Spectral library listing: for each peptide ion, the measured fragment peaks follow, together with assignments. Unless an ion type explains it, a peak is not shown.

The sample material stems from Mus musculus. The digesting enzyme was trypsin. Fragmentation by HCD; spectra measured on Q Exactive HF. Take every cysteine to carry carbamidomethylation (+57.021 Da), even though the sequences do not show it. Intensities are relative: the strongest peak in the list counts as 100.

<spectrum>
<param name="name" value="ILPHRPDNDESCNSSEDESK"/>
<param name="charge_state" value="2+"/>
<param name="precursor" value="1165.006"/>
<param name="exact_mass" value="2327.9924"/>
<mz_values>199.1806 227.1759 234.1450 345.1773 363.1875 391.2208 478.2141 617.3896 694.2876 781.3246 829.4666 983.9161 1039.9209 1042.9080 1043.4059 1048.4318 1051.9198 1055.4031 1058.5361 1091.9540 1142.4264 1155.9963 1187.5792 1271.4679 1500.5355 1695.5929 1712.6279 1851.7903 1868.7367 1966.8217</mz_values>
<intensity_values>11 7 11 15 15 8 20 20 10 8 38 20 9 10 28 22 100 6 35 11 12 37 14 26 28 7 11 11 8 13</intensity_values>
<ion>"a2" "b2" "y2" "y3-18" "y3" "int(PHR)" "y4" "b5" "y6" "y7" "b7" "b17^2+" "b18-17^2+" "y18-18^2+" "y18-17^2+" "b18^2+" "y18^2+" "y9" "b9" "b19^2+" "y10" "p-18^2+" "b10" "y11" "y13" "y15-17" "y15" "b16" "y16" "b17"</ion>
</spectrum>
Estimated probability: 99%

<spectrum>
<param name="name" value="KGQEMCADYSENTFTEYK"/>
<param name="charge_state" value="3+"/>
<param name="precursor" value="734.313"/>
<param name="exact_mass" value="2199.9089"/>
<mz_values>147.1126 186.1236 310.1760 347.1025 439.2190 540.2678 574.2662 687.3346 788.3821 805.3307 902.4236 920.3587 1031.4666 1083.4302 1101.4750 1118.4971</mz_values>
<intensity_values>26 14 34 15 16 28 21 25 25 26 36 100 28 17 15 33</intensity_values>
<ion>"y1" "b2" "y2" "int(CAD)" "y3" "y4" "b5" "y5" "y6" "b7" "y7" "b8" "y8" "b9" "y9-17" "y9"</ion>
</spectrum>
Estimated probability: 99%

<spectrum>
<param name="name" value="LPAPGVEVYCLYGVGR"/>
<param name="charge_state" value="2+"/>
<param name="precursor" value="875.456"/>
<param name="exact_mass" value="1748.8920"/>
<mz_values>175.1191 183.1495 211.1445 232.1399 254.1498 282.1810 383.1931 388.2317 551.2934 725.8610 734.8671 770.3839 824.4081 987.4647 1215.5812 1371.6709 1468.7264 1539.7572</mz_values>
<intensity_values>14 15 37 10 15 24 21 9 24 10 100 11 24 50 47 29 58 28</intensity_values>
<ion>"y1" "a2" "b2" "y2" "int(PGV)" "b3" "int(PGVE)" "y4" "y5" "y13-18^2+" "y13^2+" "y14^2+" "y7" "y8" "y10" "y12" "y13" "y14"</ion>
</spectrum>
Estimated probability: 99%